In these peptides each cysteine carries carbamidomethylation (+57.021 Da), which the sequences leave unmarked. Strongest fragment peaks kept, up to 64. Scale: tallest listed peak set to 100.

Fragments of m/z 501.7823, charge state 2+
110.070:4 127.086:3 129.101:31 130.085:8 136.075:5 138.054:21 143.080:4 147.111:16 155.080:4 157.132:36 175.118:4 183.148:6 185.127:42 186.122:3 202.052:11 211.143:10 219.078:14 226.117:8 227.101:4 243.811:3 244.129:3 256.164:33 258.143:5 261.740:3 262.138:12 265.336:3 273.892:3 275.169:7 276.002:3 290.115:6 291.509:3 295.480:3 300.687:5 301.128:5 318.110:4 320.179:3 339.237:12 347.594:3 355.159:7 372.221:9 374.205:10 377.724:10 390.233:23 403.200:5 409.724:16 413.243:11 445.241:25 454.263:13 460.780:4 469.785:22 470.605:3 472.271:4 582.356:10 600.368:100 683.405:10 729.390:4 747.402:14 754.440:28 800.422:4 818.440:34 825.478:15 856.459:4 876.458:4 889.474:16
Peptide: LAAM[+15.9949]PIKDK [99%]
Theoretical neutral mass: 1001.5580 Da; Precursor error: -7.9 ppm; Share of listed intensity explained: 82%; Cleavages seen: 7 of 8; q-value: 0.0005; Protein match: Pyruvate kinase (Fjoh_1141, A5FKV1); Order not shown by the fragments: P5-I6
Peak assignments: 129.10 y1-H2O, 130.09 y1-NH3, 143.08 int AA, 147.11 y1, 157.13 a2, 183.15 int PI-CO, 185.13 b2, 211.14 int PI, 219.08 int AM[+15.9949], 244.13 y2-H2O, 256.16 b3, 262.14 y2, 290.12 int AAM[+15.9949], 300.69 y5^2+, 339.24 int PIK, 372.22 y3-H2O, 374.21 y6^2+, 377.72 y7-CH4SO^2+, 390.23 y3, 403.20 b4, 409.72 y7^2+, 413.24 y8-CH4SO^2+, 445.24 y8^2+, 454.26 int PIKD, 469.79 parent-CH4SO^2+, 582.36 y5-H2O, 600.37 y5, 683.41 y6-CH4SO, 729.39 y6-H2O, 747.40 y6, 754.44 y7-CH4SO, 800.42 y7-H2O, 818.44 y7, 825.48 y8-CH4SO, 856.46 b8, 889.47 y8

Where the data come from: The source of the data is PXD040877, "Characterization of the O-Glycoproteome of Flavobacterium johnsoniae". Source species: Flavobacterium johnsoniae UW101. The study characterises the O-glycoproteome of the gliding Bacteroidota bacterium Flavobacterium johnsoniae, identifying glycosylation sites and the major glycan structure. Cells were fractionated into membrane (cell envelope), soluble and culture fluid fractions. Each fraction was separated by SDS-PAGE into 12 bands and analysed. Conditions of this sample: strain: UW101; material: soluble fraction; extract: SDS-PAGE gel bands, trypsin digest. Protein cleavage by trypsin. For these measurements the instrument was Orbitrap Fusion Lumos.